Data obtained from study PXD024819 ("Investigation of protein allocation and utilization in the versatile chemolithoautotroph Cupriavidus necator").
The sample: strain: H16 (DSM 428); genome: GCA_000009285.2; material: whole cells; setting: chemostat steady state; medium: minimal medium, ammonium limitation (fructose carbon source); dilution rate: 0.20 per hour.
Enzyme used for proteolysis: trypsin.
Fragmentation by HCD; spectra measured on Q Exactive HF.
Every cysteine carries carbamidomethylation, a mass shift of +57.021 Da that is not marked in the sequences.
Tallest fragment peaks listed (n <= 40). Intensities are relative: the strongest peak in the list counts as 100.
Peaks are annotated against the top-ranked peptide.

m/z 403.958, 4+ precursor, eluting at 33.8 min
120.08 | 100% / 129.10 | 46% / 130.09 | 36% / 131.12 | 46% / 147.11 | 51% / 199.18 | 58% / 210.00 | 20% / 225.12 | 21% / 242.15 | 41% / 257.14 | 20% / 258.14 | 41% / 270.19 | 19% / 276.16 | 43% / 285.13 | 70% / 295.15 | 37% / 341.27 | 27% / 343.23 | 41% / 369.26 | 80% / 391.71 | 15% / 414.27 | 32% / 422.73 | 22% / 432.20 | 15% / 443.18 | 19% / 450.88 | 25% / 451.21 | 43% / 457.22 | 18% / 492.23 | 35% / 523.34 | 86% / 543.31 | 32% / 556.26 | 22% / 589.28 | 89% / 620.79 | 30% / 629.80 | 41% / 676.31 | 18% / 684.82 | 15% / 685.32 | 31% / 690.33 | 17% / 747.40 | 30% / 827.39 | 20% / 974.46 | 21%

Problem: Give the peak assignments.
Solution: 147.11 [y1], 276.16 [y2], 492.23 [y4], 589.28 [y5], 295.15 [y5^2+], 690.33 [y6], 827.39 [y7], 974.46 [y8], 556.26 [y9^2+], 629.80 [y10^2+], 129.10 [y1-H2O], 130.09 [y1-NH3], 258.14 [y2-H2O], 620.79 [y10-H2O^2+], 684.82 [y11-H2O^2+], 685.32 [y11-NH3^2+], 199.18 [a2], 242.15 [int LQ], 257.14 [int FH-CO], 285.13 [int FH], 432.20 [int FHF], 443.18 [int PSEE], 120.08 [immonium F]

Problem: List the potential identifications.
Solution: LLQFHFHTPSEEK
Estimated confidence: probable, 95%
Likely co-fragmented peptide: RLVPGFEAPVK (3+, m/z 404.91): 270.19 [b2], 343.23 [y3], 369.26 [b3], 414.27 [y4], 523.34 [b5], 543.31 [y5], 747.40 [y7]